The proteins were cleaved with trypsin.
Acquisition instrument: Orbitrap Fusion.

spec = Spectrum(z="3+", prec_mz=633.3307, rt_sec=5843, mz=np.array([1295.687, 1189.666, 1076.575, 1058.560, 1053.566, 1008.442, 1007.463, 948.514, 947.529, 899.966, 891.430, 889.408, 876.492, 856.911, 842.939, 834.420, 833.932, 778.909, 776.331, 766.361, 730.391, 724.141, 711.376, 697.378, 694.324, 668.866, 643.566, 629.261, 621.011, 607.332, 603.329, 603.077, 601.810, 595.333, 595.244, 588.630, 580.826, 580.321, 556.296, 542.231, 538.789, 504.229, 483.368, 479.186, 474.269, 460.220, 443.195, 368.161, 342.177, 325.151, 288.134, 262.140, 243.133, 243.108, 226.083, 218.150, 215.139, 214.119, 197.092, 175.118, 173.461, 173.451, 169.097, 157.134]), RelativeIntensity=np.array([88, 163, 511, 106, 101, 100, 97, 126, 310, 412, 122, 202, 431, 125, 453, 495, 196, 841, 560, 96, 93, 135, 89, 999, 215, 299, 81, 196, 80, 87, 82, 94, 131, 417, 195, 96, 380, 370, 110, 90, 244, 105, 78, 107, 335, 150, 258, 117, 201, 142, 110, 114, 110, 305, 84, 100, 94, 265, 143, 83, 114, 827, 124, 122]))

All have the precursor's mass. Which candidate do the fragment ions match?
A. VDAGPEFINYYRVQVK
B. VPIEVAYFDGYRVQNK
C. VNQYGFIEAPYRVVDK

Candidate C.

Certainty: near certain
Peaks accounted for: AP internal (169.097), b2-NH3 (197.092), b2 (214.119), IE-CO internal (215.139), NQ internal (243.108), IE internal (243.133), y2 (262.140), b3-NH3 (325.151), b3 (342.177), YGF internal (368.161), y8++ (474.269), y9++ (538.789), y10++ (595.333), y11++ (668.866), y12++ (697.378), PYRVVD internal (730.391), y13++ (778.909), y14-H2O++ (833.932), y14-NH3++ (834.420), y14++ (842.939), y7 (876.492), y15++ (899.966), y8 (947.529), y9-H2O (1058.560), y9 (1076.575), y10 (1189.666)